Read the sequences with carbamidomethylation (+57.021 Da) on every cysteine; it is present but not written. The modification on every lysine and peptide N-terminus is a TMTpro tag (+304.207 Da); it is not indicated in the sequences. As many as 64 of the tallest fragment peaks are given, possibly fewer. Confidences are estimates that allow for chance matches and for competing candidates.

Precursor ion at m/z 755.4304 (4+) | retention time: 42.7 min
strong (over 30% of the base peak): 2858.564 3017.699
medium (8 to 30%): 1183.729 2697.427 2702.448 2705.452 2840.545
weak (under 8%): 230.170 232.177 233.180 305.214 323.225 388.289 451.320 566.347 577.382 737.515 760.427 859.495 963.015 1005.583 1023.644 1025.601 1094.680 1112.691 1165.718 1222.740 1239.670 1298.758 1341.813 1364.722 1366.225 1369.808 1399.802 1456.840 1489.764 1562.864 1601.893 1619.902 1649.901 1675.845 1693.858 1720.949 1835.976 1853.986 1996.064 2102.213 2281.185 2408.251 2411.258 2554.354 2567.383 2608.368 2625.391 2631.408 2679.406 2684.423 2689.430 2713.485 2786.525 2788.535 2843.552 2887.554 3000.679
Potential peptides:
1. KTGQAAGFSYTDANKN[Deamidated]K, probability 95%
Formula: C109[13C]28H220N26[15N]8O40
Measured neutral mass: 3017.692 Da
Residues whose order the peaks leave open: T2-Q4, N14-K15
Peak annotations: 451.320 -> y1, 566.347 -> y2, 1112.691 -> y4, 1183.729 -> y5, 1298.758 -> y6, 1399.802 -> y7, 1562.864 -> y8, 1649.901 -> y9, 1853.986 -> y11, 963.015 -> y12++, 1996.064 -> y13, 737.515 -> b1, 1023.644 -> b4, 1094.680 -> b5, 1165.718 -> b6, 1222.740 -> b7, 1369.808 -> b8, 1456.840 -> b9, 1619.902 -> b10, 1720.949 -> b11, 1835.976 -> b12, 1601.893 -> b10-H2O, 1341.813 -> a8, 305.214 -> cleaved tag

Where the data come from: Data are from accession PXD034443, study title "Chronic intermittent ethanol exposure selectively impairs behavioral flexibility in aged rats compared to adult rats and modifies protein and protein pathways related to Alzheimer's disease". The origin of the sample is Rattus norvegicus. Protein digestion was performed with trypsin. Spectra were acquired on Q Exactive HF.